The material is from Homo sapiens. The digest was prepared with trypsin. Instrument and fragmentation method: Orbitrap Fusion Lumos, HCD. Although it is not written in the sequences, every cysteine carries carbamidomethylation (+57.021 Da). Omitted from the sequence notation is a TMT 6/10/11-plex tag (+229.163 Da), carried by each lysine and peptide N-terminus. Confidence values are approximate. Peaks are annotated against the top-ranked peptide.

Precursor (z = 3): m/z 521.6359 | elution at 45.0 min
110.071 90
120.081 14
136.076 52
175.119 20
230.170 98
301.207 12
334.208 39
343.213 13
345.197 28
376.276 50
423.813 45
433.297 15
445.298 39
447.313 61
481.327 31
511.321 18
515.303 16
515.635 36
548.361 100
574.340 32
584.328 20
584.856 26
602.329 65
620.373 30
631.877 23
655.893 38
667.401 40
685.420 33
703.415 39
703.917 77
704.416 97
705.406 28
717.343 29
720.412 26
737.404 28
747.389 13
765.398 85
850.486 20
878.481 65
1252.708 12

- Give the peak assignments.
  376.276 is y1, 447.313 is y2, 548.361 is y3, 685.420 is y4, 343.213 is y4++, 345.197 is b1, 515.303 is b3, 602.329 is b4, 765.398 is b5, 878.481 is b6, 334.208 is y4-H2O++, 584.328 is b4-H2O, 747.389 is b5-H2O, 574.340 is a4, 737.404 is a5, 850.486 is a6, 515.635 is precursor-H2O+++, 110.071 is imm. H, 136.076 is imm. Y, 230.170 is intact tag

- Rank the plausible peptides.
  N[+0.9840]GLSYLHTAK
How sure: near certain, 99%
Alternative assignments: -

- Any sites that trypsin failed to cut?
  No missed cleavages.

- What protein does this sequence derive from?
  Fibrillin-2 (FBN2, P35556), residues 2851 to 2860.

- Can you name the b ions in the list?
  b1, b3, b4, b5 and b6.